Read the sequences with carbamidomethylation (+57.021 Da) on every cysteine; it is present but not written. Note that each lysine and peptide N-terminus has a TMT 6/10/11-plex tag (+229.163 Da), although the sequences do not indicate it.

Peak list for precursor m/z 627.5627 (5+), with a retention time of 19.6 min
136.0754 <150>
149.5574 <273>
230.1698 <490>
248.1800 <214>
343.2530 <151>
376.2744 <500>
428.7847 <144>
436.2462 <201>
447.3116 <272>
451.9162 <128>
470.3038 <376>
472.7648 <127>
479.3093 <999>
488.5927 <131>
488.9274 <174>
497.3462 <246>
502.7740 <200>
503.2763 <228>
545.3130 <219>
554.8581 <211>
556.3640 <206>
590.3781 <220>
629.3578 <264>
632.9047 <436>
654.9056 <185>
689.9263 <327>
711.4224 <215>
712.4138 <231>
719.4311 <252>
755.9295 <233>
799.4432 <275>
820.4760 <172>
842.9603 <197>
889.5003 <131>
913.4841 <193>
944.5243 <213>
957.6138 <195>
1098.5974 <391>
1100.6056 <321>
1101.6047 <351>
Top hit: KTPATPPINASSSDEADFIKK - near certain
Mods: only the fixed ones; Theoretical neutral mass: 3132.7842 Da; Mass error: -2.3 ppm; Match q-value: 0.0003; Protein: ATP synthase subunit K, mitochondrial (CTHT_0036790, G0S7L8); Protein positions: 38-58; Species: Chaetomium thermophilum; Residues whose order the peaks leave open: K1-A4, P6-I8, F18-K20
Peak annotations: 230.1698 cleaved tag, 376.2744 y1, 428.7847 b4²⁺, 470.3038 b5-H2O²⁺, 479.3093 b5²⁺, 497.3462 y4²⁺, 554.8581 y5²⁺, 590.3781 y6²⁺, 632.9047 b8²⁺, 654.9056 y7²⁺, 689.9263 b9²⁺, 712.4138 y8²⁺, 755.9295 y9²⁺, 799.4432 y10²⁺, 842.9603 y11²⁺, 957.6138 b5

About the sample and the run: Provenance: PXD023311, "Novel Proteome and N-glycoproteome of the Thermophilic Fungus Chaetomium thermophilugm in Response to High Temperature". Taxonomy: Thermochaetoides thermophila. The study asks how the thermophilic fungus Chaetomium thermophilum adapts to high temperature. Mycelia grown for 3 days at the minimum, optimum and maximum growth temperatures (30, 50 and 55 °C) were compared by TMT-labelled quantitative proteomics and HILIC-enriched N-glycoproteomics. Conditions of this sample: strain: CGMCC 3.17990; material: mycelium; medium: CCM medium; time: 3 days growth; temperature: 30, 50 and 55 °C mixed in one TMT set; fraction: 8. The digesting enzyme was trypsin. MS instrument: Q Exactive Plus | fragmentation: HCD.